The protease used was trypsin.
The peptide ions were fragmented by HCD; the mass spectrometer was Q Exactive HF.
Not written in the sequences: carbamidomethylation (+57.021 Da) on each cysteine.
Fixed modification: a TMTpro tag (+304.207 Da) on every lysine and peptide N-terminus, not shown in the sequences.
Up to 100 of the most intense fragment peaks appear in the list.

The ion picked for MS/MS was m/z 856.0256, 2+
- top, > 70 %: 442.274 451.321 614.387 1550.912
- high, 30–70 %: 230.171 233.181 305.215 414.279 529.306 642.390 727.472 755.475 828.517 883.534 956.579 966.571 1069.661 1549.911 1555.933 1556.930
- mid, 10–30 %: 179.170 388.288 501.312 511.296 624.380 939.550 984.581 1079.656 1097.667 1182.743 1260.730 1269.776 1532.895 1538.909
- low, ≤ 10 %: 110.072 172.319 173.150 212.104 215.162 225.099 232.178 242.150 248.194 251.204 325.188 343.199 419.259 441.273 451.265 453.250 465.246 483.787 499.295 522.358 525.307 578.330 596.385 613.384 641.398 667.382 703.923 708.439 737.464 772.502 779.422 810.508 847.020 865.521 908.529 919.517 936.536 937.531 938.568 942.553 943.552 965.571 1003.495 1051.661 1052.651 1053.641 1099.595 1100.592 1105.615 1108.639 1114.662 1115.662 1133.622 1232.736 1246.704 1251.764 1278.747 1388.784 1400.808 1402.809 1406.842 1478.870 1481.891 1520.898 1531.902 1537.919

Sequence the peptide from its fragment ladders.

Neutral precursor mass: 1710.037 Da, from m/z 856.0256 at charge 2+.

y ladder from the C-terminus, baseline water + proton = 19.018:
y1 451.321: +432.303 = K(+304.21)
y2 614.387: +163.066 = Y
y3 727.472: +113.085 = L/I
y4 828.517: +101.045 = T
y5 956.579: +128.062 = Q
y6 1069.661: +113.082 = L/I
y7 1182.743: +113.082 = L/I
y8 1269.776: +87.033 = S
What remains between the final y ion and the whole peptide (MH+)? 441.27 = H with the terminal +304.21

Take a proton (1.007) as the start and read the b series from the N-terminus:
b1 442.274: +441.267 = H with the terminal +304.21
b2 529.306: +87.032 = S
b3 642.390: +113.084 = L/I
b4 755.475: +113.085 = L/I
b5 883.534: +128.059 = Q
b6 984.581: +101.047 = T
b7 1097.667: +113.086 = L/I
b8 1260.730: +163.063 = Y
Between the last b ion and the whole peptide (MH+ - H2O): 432.30 = K(+304.21)

The peptide assignment is HSLLQTLYK, for which the calculated mass is 1710.033 Da. Note that the steps do not separate L from I.

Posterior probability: 0.99
What each peak is:
110.072: imm. H
242.150: internal LQ
305.215: cleaved tag
325.188: internal LQT-H2O
343.199: internal LQT
414.279: a1
442.274: b1
451.321: y1
483.787: b6-H2O++
501.312: a2
511.296: b2-H2O
529.306: b2
614.387: y2
624.380: b3-H2O
642.390: b3
727.472: y3
737.464: b4-H2O
755.475: b4
810.508: y4-H2O
828.517: y4
847.020: precursor-H2O++
865.521: b5-H2O
883.534: b5
938.568: y5-H2O
939.550: y5-NH3
956.579: y5
966.571: b6-H2O
984.581: b6
1069.661: y6
1079.656: b7-H2O
1097.667: b7
1182.743: y7
1232.736: a8
1251.764: y8-H2O
1260.730: b8
1269.776: y8